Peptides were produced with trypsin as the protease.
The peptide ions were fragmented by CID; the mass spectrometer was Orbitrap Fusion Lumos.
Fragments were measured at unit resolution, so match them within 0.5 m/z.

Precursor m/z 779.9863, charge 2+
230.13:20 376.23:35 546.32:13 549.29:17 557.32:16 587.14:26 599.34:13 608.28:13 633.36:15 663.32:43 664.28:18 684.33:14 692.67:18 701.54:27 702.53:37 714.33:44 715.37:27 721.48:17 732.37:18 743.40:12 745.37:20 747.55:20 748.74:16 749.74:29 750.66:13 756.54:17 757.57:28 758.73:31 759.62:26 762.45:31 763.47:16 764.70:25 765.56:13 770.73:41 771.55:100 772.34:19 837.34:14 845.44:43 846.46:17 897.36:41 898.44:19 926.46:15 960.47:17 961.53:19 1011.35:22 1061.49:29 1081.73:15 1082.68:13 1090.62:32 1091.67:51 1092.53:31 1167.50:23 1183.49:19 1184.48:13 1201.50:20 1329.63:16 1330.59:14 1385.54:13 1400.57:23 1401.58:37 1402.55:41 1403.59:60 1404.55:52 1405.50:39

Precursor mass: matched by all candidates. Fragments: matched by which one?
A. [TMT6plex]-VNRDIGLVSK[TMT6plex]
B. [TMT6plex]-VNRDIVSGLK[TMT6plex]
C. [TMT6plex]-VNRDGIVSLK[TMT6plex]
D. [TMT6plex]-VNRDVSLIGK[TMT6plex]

Candidate B. Matched b and y ions per candidate: 8 for A, 10 for B, 7 for C and 7 for D.

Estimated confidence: 99%
Peak identities: 376.23 y1 | 546.32 y3 | 599.34 b3 | 633.36 y4 | 714.33 b4 | 715.37 b4 M+1 | 732.37 y5 | 770.73 precursor-H2O(2+) | 845.44 y6 | 846.46 y6 M+1 | 926.46 b6 | 960.47 y7 | 1183.49 b9 | 1184.48 b9 M+1